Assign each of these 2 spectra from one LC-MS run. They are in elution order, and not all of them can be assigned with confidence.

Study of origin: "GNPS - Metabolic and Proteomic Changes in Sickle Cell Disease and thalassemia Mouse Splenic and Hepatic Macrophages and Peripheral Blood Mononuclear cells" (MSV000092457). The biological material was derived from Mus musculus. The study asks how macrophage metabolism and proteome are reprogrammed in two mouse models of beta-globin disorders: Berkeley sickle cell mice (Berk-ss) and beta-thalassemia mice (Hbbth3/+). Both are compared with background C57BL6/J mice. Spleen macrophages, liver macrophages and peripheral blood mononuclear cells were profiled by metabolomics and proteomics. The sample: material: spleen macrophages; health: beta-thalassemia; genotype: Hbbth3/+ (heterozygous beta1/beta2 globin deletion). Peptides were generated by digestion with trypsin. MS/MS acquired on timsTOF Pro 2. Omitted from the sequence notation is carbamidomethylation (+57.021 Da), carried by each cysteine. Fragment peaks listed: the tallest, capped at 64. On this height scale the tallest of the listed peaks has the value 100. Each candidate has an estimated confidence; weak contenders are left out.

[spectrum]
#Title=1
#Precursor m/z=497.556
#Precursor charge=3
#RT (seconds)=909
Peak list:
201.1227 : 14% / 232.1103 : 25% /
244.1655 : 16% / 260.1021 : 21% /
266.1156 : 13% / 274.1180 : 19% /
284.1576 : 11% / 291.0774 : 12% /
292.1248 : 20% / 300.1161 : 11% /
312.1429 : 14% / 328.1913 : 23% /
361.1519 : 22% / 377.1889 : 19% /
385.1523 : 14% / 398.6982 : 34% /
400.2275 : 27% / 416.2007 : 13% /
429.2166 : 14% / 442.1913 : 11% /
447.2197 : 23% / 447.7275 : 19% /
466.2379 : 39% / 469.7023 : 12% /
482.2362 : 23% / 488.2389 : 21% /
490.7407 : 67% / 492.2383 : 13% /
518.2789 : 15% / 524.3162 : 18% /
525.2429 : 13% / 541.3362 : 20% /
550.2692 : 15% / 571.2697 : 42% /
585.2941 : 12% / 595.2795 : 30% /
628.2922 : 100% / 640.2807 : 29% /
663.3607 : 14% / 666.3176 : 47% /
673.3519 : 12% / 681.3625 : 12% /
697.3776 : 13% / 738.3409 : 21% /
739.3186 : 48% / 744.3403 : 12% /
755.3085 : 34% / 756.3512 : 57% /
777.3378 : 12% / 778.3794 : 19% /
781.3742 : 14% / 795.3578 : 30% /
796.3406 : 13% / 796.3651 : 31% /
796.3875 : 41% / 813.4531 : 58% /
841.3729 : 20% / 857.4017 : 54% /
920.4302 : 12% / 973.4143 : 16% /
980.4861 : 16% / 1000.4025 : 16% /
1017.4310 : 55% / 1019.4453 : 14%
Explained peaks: y2 (377.1889) | y4 (571.2697) | y5 (628.2922) | y6 (756.3512) | y7 (857.4017) | y8 (1017.4310) | b2 (260.1021) | b3 (361.1519) | y6-NH3 (739.3186) | y8-NH3 (1000.4025) | a2 (232.1103)
Suggested sequence: CVTLCTQGGHW(ox)R, 70%

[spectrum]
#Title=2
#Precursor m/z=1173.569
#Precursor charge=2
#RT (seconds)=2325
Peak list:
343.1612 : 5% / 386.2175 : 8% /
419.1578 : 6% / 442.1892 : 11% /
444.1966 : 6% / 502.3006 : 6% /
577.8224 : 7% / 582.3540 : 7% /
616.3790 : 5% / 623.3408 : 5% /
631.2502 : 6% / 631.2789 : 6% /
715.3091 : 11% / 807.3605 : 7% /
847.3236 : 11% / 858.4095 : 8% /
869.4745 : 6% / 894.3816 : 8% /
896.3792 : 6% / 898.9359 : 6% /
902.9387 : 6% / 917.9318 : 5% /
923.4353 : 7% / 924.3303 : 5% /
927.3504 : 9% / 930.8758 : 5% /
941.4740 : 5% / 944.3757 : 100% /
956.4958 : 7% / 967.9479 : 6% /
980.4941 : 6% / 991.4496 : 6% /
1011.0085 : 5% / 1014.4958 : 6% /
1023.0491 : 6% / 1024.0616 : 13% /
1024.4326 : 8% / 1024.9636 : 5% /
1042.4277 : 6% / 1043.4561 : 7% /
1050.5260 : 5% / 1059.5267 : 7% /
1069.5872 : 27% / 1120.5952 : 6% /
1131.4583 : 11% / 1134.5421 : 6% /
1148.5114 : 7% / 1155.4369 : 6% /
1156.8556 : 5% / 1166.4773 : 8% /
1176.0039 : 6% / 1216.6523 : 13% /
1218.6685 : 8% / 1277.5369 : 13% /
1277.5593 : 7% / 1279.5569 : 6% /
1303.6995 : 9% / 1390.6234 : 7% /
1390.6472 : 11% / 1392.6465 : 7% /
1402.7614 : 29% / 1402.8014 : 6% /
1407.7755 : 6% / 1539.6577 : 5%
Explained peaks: y3 (343.1612) | y5 (631.2502) | y7 (847.3236) | y8 (944.3757) | y9 (1043.4561) | y11 (1277.5369) | y12 (1390.6234) | b9 (956.4958) | b10 (1069.5872) | b11 (1216.6523) | b12 (1303.6995) | b13 (1402.7614) | y8-NH3 (927.3504) | b19-NH3++ (1050.5260) | PTDQ internal (442.1892) | PTDQCI internal (715.3091)
Suggested sequence: SLGLKDDNIIFSVPTDQCID(-h2o)N, 30% / SLGLKDDNIIFSVPT(-h2o)DQCIDN, 5%
Positional isomers that this scan does not fully resolve.